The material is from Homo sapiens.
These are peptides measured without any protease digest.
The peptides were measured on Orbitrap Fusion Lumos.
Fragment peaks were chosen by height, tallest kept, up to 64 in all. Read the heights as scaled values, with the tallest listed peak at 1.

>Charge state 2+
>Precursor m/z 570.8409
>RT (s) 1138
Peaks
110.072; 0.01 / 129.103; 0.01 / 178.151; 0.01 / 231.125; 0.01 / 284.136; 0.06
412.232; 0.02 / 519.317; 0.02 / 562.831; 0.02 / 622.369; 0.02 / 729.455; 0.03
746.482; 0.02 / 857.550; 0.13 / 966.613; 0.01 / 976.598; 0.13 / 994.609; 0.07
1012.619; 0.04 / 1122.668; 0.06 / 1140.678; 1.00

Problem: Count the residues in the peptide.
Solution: 9 residues.

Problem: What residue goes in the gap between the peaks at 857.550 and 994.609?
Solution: For a gap of 137.059, the match is histidine (H), with residue mass 137.059.

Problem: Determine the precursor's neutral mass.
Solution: Applying (m/z − 1.00728) × 2 yields 1139.667 Da.

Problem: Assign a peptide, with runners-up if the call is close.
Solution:
1. RPKHPIKHQ (firm, 99%)

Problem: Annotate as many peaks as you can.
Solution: 1140.68 -> precursor | 857.55 -> b7 | 976.60 -> b8-H2O | 994.61 -> b8 | 284.14 -> y2 | 729.46 -> b6 | 519.32 -> b4 | 622.37 -> y5 | 412.23 -> y3 | 966.61 -> a8 | 110.07 -> immonium H

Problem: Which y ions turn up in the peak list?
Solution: y2, y3 and y5.